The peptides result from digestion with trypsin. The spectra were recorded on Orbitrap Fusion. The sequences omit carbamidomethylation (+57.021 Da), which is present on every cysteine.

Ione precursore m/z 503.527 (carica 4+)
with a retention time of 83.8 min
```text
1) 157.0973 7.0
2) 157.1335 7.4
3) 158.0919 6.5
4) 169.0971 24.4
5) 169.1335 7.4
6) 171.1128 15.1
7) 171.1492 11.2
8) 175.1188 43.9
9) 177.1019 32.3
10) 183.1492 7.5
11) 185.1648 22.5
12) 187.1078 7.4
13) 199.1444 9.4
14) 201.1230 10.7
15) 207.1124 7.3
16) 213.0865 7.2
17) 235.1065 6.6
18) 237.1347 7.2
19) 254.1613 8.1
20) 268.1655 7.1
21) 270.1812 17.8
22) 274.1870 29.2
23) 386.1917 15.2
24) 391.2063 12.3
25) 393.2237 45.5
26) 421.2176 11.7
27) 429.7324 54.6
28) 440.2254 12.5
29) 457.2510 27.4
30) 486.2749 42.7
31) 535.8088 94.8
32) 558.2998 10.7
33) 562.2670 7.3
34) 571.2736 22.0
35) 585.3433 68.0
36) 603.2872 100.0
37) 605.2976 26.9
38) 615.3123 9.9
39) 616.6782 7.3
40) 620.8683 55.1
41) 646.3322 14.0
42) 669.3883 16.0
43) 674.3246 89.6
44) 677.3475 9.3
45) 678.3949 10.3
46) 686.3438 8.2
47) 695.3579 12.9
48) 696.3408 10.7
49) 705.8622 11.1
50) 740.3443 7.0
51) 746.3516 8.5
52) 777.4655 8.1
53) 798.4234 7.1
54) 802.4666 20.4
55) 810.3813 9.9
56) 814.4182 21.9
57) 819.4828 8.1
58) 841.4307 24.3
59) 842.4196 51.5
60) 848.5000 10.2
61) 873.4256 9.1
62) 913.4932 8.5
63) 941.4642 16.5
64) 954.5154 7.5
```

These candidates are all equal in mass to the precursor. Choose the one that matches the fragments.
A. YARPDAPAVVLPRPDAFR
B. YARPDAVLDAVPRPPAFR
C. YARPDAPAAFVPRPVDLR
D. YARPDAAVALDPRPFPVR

Best fit: A
Tally of matched b and y ions: 15 for A, 8 for B, 11 for C and 8 for D.

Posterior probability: 99%
Peak annotations: 603.29 = b5; 535.81 = y9(2+); 674.32 = b6; 585.34 = y10(2+); 429.73 = y7(2+); 842.42 = b8; 393.22 = y3; 175.12 = y1; 486.27 = y8(2+); 605.30 = y5; 169.10 = int(AP); 841.43 = y7-NH3; 814.42 = a8; 270.18 = int(AVV); 669.39 = y12(2+); 386.19 = b7(2+); 171.11 = int(AV); 646.33 = a6; 440.23 = int(ARPD); 391.21 = b3; 421.22 = y7-NH3(2+); 171.15 = int(VV-CO); 199.14 = int(VV); 254.16 = int(RP); 954.52 = y8-NH3; 207.11 = a2; 616.68 = y17(3+); 213.09 = int(PD); 268.17 = int(PAV); 235.11 = b2; 158.09 = y1-NH3